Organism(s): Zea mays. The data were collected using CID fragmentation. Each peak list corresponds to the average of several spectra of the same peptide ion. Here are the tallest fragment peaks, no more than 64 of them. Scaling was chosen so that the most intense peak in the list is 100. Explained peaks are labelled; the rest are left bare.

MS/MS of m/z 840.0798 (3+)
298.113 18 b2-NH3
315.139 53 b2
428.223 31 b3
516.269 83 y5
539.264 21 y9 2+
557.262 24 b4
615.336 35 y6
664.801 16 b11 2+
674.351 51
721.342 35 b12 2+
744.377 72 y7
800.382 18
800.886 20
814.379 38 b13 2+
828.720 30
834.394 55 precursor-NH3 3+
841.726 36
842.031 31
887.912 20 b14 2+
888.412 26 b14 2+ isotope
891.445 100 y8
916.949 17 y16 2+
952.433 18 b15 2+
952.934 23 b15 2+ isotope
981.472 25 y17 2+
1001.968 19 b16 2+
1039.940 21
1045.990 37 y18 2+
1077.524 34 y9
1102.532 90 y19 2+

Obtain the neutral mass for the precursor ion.
Using (m/z − 1.00728) × 3, the mass is 2517.218 Da.

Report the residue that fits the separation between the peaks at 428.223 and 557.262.
The difference is 129.039, which corresponds to glutamate (E), residue mass 129.043.

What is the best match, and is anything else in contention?
WQLEEDADKVNLWFEVPGQSK
Certainty: near certain, 99%

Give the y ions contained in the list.
y5, y6, y7, y8, y9, y16, y17, y18 and y19.

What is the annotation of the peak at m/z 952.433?
m/z 952.433 is due to b15 2+, that is, the first 15 residues (WQLEEDADKVNLWFE), charge 2+.

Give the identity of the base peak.
The signal at m/z 891.445 is annotated y8: the last 8 residues (FEVPGQSK), charge 1+.

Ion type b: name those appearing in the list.
b2, b3, b4, b11, b12, b13, b14, b15 and b16.